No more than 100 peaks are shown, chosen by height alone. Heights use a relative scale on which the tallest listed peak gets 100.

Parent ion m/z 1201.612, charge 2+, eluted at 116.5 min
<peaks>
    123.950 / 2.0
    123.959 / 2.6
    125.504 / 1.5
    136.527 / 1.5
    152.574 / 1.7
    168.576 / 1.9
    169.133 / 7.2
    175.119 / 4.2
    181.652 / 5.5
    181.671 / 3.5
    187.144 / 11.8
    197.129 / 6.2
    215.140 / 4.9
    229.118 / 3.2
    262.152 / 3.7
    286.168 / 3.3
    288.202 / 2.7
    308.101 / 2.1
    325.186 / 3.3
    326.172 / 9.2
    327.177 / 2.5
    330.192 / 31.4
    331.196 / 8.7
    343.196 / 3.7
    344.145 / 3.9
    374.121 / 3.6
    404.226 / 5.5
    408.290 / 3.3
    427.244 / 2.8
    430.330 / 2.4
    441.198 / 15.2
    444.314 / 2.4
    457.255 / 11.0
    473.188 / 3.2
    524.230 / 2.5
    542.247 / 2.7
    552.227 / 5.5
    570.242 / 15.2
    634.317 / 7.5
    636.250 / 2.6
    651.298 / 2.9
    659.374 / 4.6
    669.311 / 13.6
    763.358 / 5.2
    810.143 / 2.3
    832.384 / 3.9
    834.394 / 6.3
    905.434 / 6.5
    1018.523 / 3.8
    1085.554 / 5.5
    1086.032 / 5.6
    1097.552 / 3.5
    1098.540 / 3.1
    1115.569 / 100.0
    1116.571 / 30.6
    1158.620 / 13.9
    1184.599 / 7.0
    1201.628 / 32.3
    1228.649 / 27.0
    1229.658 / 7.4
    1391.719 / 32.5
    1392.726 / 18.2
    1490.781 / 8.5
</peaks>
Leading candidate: TLQPVEDEVYLPIAAETEAASR (secure)
Modifications: none | Bond coverage: 14 of 21 | From protein: Possible integral membrane protein (Rv1779c, O53930) | Location: 389-410 | Protein's organism: Mycobacterium tuberculosis | Observed mass: 2401.209 Da | Order not fixed by the main ion series: T1-L2, P4-E8, T17-E18
Fragment annotation: 175.119: y1, 187.144: a2, 197.129: b2-H2O, 215.140: b2, 229.118: internal VE, 262.152: y2, 325.186: b3-H2O, 326.172: b3-NH3, 327.177: b3-NH3 13C, 343.196: b3, 344.145: internal VED, 374.121: internal EDE, 404.226: y4, 441.198: internal PVED, 473.188: internal VEDE, 570.242: internal PVEDE, 634.317: y6, 669.311: internal PVEDEV, 763.358: y7, 834.394: y8, 905.434: y9, 1018.523: y10, 1086.032: y20-NH3^2, 1097.552: y11-H2O, 1098.540: y11-NH3, 1115.569: y11, 1116.571: y11 13C, 1228.649: y12, 1229.658: y12 13C, 1391.719: y13, 1392.726: y13 13C, 1490.781: y14

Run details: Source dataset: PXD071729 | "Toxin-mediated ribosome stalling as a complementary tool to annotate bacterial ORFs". Sample from Mycobacterium tuberculosis H37Rv. The study uses induction of the ribosome-stalling toxin VapC4 in Mycobacterium tuberculosis to find newly synthesized proteins and help annotate open reading frames. A vapC4 expression plasmid was induced (or not) with anhydrotetracycline in a parental strain and a vapBC4 deletion strain, and nascent proteins were labelled and enriched. Proteolysis was carried out with trypsin. Analysis was carried out on Orbitrap Eclipse.